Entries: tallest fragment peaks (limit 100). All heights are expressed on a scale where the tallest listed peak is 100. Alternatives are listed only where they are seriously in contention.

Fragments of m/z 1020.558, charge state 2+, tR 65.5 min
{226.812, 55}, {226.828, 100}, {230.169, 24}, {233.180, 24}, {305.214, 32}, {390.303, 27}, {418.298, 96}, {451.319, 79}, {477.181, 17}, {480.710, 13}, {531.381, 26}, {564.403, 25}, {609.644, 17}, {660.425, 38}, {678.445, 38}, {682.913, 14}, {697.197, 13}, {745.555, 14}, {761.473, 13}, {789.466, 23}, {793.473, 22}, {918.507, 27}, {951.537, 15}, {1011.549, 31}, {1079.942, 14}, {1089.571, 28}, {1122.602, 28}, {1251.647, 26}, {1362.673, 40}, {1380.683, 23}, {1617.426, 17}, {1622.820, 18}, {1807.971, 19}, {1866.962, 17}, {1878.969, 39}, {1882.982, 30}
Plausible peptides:
  [TMTpro]-LLEEEGNSADNLK[TMTpro] - secure, 99%
PTMs: a TMTpro tag on the N-terminus and a TMTpro tag on K13
Matched intensity: 61%
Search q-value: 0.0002
Protein: (2Fe-2S) ferredoxin domain-containing protein (Bd0550, Q6MQC5)
Residues: 27-39
Organism: Bdellovibrio bacteriovorus
Neutral mass: 2039.101 Da
Annotated peaks: 305.214 [intact tag], 390.303 [a(1)], 418.298 [b(1)], 451.319 [y(1)], 531.381 [b(2)], 564.403 [y(2)], 660.425 [b(3)], 678.445 [y(3)], 761.473 [a(4)], 789.466 [b(4)], 793.473 [y(4)], 918.507 [b(5)], 951.537 [y(6)], 1011.549 [p-H2O^2], 1089.571 [b(7)], 1122.602 [y(8)], 1251.647 [y(9)], 1362.673 [b(10)], 1380.683 [y(10)], 1622.820 [y(12)]

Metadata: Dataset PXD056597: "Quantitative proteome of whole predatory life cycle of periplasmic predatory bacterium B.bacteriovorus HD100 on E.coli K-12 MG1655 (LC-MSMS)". The analysed material came from Bdellovibrio bacteriovorus HD100. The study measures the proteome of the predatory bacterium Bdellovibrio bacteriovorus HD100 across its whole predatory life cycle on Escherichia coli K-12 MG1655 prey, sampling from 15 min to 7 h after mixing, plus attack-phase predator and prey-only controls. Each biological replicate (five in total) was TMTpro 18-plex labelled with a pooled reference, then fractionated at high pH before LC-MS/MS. Experimental condition: strain: HD100 and K-12 MG1655; material: cell pellet; genotype: wild type; medium: Ca/HEPES buffer. The digest was prepared with trypsin. MS instrument: Orbitrap Fusion Lumos.